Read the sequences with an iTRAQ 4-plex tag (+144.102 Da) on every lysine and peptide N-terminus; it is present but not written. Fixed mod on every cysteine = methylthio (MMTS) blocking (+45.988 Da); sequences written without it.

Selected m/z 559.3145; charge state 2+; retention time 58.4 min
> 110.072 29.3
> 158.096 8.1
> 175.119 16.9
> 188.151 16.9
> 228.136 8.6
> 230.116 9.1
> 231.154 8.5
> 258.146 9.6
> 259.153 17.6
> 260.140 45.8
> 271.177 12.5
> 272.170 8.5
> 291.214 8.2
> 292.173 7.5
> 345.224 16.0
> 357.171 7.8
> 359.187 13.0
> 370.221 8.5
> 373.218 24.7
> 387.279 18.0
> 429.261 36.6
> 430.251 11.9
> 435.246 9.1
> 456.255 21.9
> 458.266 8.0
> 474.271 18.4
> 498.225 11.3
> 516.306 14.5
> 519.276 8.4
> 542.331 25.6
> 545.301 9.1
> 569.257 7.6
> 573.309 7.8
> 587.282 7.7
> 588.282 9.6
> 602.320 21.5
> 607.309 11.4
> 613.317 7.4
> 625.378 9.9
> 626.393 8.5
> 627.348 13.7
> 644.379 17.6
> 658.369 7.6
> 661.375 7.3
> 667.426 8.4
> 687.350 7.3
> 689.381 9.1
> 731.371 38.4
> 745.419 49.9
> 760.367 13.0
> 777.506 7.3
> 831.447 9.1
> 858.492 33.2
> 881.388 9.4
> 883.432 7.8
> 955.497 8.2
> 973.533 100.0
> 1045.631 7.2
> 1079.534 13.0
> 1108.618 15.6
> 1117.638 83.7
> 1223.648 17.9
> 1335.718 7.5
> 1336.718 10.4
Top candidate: DITQEVIR
Confidence: 0.99
Mods: only the fixed ones; Intensity explained: 42%; Bonds covered: 6 of 7; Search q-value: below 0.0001; Species: Acidithiobacillus ferrooxidans; Residues the ladder does not order: V6-I7
Assigned peaks: 175.12 y1, 260.14 b1, 271.18 y2-NH3, 345.22 a2, 373.22 b2, 387.28 y3, 456.26 b3-H2O, 474.27 b3, 516.31 y4, 602.32 b4, 627.35 y5-NH3, 644.38 y5, 731.37 b5, 745.42 y6, 858.49 y7, 1117.64 precursor

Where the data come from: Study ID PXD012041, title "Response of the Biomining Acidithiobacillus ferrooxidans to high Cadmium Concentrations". Sample source (organism): Acidithiobacillus ferrooxidans ATCC 53993. Sample conditions: strain: ATCC 53993; material: cells; itraq mix: control (114), adapted to 100 mM CdSO4 (115), 60 min shock in 75 mM CdSO4 (116). Digestion enzyme: trypsin. Instrument = TripleTOF 5600.